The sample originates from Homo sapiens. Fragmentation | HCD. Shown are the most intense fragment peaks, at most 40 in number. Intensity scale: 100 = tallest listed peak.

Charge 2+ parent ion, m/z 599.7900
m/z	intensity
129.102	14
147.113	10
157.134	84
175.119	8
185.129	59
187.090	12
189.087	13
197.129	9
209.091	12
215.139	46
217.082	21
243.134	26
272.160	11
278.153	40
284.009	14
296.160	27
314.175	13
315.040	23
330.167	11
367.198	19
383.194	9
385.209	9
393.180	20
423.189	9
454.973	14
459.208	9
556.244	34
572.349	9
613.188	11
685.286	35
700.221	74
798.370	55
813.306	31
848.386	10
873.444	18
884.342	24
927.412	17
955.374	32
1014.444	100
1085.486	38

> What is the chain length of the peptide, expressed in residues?
10 residues long.

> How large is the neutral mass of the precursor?
1197.565 Da, the result of (m/z minus 1.00728) times 2.

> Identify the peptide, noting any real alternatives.
#1 LASELEYDMK, 0.90

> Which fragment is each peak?
y(8) at 1014.44 | a(2) at 157.13 | b(2) at 185.13 | y(6) at 798.37 | int EL-CO at 215.14 | y(2) at 278.15 | y(9) at 1085.49 | y(5) at 685.29 | y(4) at 556.24 | int EL at 243.13 | int SE at 217.08 | y(3) at 393.18 | y(7) at 927.41 | y(1)-H2O at 129.10 | int SE-CO at 189.09 | b(3) at 272.16 | int SEL at 330.17 | y(1) at 147.11 | int SELE at 459.21 | b(4)-H2O at 383.19

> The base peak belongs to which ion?
m/z 1014.444, ion y(8), the last 8 residues (SELEYDMK), charge 1+.

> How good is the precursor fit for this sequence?
That is an error of +5.6 ppm, since the calculated m/z is 599.7866.

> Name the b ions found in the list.
b2 and b3.

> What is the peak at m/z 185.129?
m/z 185.129 corresponds to b(2), i.e. the first 2 residues (LA), charge 1+.